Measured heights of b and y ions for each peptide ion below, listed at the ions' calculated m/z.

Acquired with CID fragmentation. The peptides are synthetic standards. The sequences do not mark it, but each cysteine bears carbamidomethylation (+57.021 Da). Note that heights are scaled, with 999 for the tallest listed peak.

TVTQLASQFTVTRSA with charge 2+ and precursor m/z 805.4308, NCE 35
302.1711 31 b(3)
333.1881 152 y(3)
391.2138 11 y(7) 2+
430.2296 56 b(4)
434.2358 734 y(4)
455.2431 16 y(8) 2+
533.3042 301 y(5)
534.2776 62 y(10) 2+
543.3137 195 b(5)
590.8196 26 y(11) 2+
614.3508 170 b(6)
634.3519 432 y(6)
654.8489 92 y(12) 2+
701.3828 206 b(7)
705.3728 686 y(13) 2+
717.3910 386 b(13) 2+
754.9070 29 y(14) 2+
760.9070 680 b(14) 2+
781.4203 562 y(7)
829.4414 163 b(8)
909.4789 595 y(8)
976.5098 277 b(9)
996.5109 999 y(9)
1067.5480 930 y(10)
1077.5575 149 b(10)
1176.6259 343 b(11)
1180.6321 295 y(11)
1277.6736 124 b(12)
1308.6907 67 y(12)
1409.7383 89 y(13)
1433.7747 9 b(13)
1508.8068 1 y(14)
1520.8068 1 b(14)

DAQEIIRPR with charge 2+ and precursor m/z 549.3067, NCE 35
175.1190 15 y(1)
187.0713 9 b(2)
271.1821 4 y(4) 2+
272.1717 81 y(2)
315.1299 21 b(3)
327.7241 84 y(5) 2+
392.2454 26 y(6) 2+
413.7245 1 b(7) 2+
428.2728 33 y(3)
444.1725 63 b(4)
456.2747 63 y(7) 2+
462.2509 3 b(8) 2+
491.7932 999 y(8) 2+
541.3569 70 y(4)
557.2566 14 b(5)
654.4410 42 y(5)
670.3406 7 b(6)
783.4835 31 y(6)
826.4418 66 b(7)
911.5421 3 y(7)
923.4945 13 b(8)

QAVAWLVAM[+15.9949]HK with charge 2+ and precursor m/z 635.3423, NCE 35
200.1030 106 b(2)
284.1717 140 y(2)
299.1714 282 b(3)
301.1600 5 y(5) 2+
370.2085 80 b(4)
431.2071 388 y(3)
450.7416 192 y(7) 2+
486.2602 151 y(8) 2+
502.2442 964 y(4)
535.7944 474 y(9) 2+
556.2878 140 b(5)
562.2895 156 b(10) 2+
571.3130 277 y(10) 2+
601.3126 839 y(5)
669.3719 185 b(6)
714.3967 999 y(6)
768.4403 154 b(7)
839.4774 232 b(8)
900.4760 757 y(7)
971.5131 753 y(8)
986.5128 138 b(9)
1070.5815 269 y(9)
1123.5717 105 b(10)
1141.6187 32 y(10)

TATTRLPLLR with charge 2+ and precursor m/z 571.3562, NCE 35
173.0921 44 b(2)
175.1190 310 y(1)
274.1397 38 b(3)
288.2030 49 y(2)
306.2156 16 y(5) 2+
371.2163 33 b(7) 2+
375.1874 27 b(4)
384.2661 54 y(6) 2+
401.2871 42 y(3)
427.7584 48 b(8) 2+
434.7900 140 y(7) 2+
484.3004 42 b(9) 2+
485.3138 128 y(8) 2+
498.3398 682 y(4)
520.8324 113 y(9) 2+
531.2885 334 b(5)
611.4239 583 y(5)
644.3726 244 b(6)
741.4254 25 b(7)
767.5250 23 y(6)
854.5094 407 b(8)
868.5727 7 y(7)
967.5935 999 b(9)
969.6204 36 y(8)
1040.6575 1 y(9)